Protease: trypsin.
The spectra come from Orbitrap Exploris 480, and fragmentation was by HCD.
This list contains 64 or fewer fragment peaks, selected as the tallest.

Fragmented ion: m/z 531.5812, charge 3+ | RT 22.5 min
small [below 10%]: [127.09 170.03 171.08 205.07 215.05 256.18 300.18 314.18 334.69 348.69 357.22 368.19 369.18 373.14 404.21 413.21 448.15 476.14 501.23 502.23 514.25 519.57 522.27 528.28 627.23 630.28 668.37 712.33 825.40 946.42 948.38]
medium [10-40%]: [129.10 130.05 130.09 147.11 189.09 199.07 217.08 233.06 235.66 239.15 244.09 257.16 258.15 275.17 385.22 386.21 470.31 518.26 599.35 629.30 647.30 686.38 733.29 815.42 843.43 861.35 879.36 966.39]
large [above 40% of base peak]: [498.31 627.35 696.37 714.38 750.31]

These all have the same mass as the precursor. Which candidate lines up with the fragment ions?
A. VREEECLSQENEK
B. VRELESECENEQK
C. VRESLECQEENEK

B, sequence VRELESECENEQK.

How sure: very strong, 99%
Fragment assignments: 147.11 is y1; 275.17 is y2; 404.21 is y3; 518.26 is y4; 647.30 is y5; 750.31 is y6; 879.36 is y7; 966.39 is y8; 256.18 is b2; 385.22 is b3; 498.31 is b4; 627.35 is b5; 314.18 is b5(2+); 714.38 is b6; 843.43 is b7; 946.42 is b8; 129.10 is y1-H2O; 130.09 is y1-NH3; 257.16 is y2-H2O; 258.15 is y2-NH3; 386.21 is y3-H2O; 501.23 is y4-NH3; 629.30 is y5-H2O; 630.28 is y5-NH3; 733.29 is y6-NH3; 861.35 is y7-H2O; 948.38 is y8-H2O; 239.15 is b2-NH3; 368.19 is b3-NH3; 696.37 is b6-H2O; 348.69 is b6-H2O(2+); 825.40 is b7-H2O; 413.21 is b7-H2O(2+); 357.22 is a3; 470.31 is a4; 599.35 is a5; 686.38 is a6; 189.09 is internal ES-CO; 199.07 is internal ES-H2O; 205.07 is internal EC-CO; 215.05 is internal EC-H2O; 217.08 is internal ES; 233.06 is internal EC; 244.09 is internal EN; 476.14 is internal ECEN; 528.28 is internal RELE